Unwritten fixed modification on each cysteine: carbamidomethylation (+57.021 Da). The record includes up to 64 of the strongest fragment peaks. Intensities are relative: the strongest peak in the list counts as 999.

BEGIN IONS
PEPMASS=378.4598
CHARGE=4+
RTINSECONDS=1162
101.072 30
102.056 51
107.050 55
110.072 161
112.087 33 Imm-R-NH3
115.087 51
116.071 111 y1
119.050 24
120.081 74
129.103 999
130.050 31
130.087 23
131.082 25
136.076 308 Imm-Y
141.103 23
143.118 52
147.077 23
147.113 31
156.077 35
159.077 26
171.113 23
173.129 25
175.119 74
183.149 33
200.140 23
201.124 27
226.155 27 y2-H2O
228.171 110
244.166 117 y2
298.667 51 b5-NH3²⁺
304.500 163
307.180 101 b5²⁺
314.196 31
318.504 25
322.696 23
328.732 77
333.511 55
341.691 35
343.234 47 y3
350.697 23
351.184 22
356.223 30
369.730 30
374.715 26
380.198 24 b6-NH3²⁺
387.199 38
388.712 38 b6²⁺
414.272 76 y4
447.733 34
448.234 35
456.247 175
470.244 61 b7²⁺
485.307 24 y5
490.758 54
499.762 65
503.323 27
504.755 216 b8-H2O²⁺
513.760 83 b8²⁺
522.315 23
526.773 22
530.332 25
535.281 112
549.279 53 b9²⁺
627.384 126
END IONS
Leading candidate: KRGRDYYSAAVKP
Reliability: confident
Chemical formula: C67H107N21O19; Precursor error: +3.2 ppm; Bonds covered: 8 of 12; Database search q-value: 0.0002; Stretches of unproven order: K1-D5

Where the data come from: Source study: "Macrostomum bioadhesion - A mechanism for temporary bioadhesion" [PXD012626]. The sample analysed here came from Macrostomum lignano. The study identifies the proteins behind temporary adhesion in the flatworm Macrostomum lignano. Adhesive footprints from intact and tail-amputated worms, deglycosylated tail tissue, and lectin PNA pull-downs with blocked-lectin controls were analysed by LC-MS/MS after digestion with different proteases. Experimental condition: strain: DV1; material: tail tissue; extract: deglycosylated. The protease used was Lys-N. The spectra come from Q Exactive, and fragmentation was by HCD.